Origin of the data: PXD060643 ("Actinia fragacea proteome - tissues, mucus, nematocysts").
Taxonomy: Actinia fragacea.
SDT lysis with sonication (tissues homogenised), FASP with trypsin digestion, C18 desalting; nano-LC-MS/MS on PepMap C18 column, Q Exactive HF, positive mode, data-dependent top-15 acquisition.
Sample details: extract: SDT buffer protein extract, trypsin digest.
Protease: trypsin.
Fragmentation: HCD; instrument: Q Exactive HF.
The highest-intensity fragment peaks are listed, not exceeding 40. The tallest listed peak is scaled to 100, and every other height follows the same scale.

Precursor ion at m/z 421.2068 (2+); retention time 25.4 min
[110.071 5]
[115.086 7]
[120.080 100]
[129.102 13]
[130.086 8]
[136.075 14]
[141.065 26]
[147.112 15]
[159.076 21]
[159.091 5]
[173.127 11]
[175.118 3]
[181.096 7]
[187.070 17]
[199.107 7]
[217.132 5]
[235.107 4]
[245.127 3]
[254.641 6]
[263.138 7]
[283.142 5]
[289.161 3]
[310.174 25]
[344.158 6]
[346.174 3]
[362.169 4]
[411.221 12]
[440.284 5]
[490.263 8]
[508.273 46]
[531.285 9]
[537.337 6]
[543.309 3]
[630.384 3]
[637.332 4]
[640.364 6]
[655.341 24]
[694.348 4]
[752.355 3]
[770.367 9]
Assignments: 120.080 -> imm. F; 129.102 -> y1-H2O; 130.086 -> y1-NH3; 136.075 -> imm. Y; 147.112 -> y1; 159.076 -> a2; 181.096 -> PT-H2O internal; 187.070 -> b2; 199.107 -> PT internal; 217.132 -> FP-CO internal; 245.127 -> FP internal; 254.641 -> y4^2+; 310.174 -> y2; 344.158 -> PTY-H2O internal; 346.174 -> FPT internal; 362.169 -> PTY internal; 411.221 -> y3; 490.263 -> y4-H2O; 508.273 -> y4; 637.332 -> y5-H2O; 655.341 -> y5; 752.355 -> y6-H2O; 770.367 -> y6
Hits:
- ADFPTYK - very high, 99%
Molecular formula: C40H56N8O12
Cleavages seen: 6 of 6
Source protein: Cathepsin B-like (LOC116293307, A0A6P8HVF3)
Protein positions: 257-263
Residues whose order the peaks leave open: none